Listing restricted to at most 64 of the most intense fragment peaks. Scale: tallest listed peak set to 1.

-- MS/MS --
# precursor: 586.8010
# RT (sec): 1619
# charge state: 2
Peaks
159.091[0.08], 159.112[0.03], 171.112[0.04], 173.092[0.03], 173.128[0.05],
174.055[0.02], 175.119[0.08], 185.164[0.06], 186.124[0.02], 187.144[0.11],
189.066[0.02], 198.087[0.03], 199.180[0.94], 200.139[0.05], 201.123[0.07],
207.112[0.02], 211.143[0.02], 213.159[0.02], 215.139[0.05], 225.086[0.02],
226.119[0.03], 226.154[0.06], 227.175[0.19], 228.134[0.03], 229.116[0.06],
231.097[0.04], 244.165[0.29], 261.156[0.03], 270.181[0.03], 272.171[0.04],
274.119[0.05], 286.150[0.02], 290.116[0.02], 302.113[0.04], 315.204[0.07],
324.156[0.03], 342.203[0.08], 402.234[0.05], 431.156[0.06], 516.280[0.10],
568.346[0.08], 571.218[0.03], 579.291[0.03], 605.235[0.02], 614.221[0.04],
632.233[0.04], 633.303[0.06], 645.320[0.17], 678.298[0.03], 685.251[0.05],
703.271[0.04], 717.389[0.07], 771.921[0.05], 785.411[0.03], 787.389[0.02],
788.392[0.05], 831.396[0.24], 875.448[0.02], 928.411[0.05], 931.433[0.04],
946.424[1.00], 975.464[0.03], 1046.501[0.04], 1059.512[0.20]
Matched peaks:
244.165: y2
315.204: y3
402.234: y4
516.280: y5
645.320: y6
831.396: y7
946.424: y8
1059.512: y9
227.175: b2
342.203: b3
226.154: y2-18
928.411: y8-18
199.180: a2
201.123: int(ID-28)
229.116: int(ID)
274.119: int(DW-28)
302.113: int(DW)
431.156: int(DWE)
159.091: immonium W
Putative IDs:
#1 IIDWENSAPK, probability 99%
PTMs: none; Formula: C53H81N13O17; Monoisotopic mass: 1171.5873 Da; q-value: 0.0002; Precursor neutral mass: 1171.587 Da; Order taken from the database: P9-K10

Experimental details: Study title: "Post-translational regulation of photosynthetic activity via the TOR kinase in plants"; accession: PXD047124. Sample species: Nicotiana benthamiana. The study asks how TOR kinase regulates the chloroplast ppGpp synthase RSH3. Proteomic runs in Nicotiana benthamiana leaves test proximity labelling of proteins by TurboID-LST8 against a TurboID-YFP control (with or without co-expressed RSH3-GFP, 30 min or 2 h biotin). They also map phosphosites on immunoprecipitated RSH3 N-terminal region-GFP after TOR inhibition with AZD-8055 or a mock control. The sample: material: leaf; treatment: biotin labelling; time: 30 min; extract: streptavidin enrichment of biotinylated proteins. Protein cleavage by trypsin. Recorded with HCD fragmentation (instrument: Q Exactive).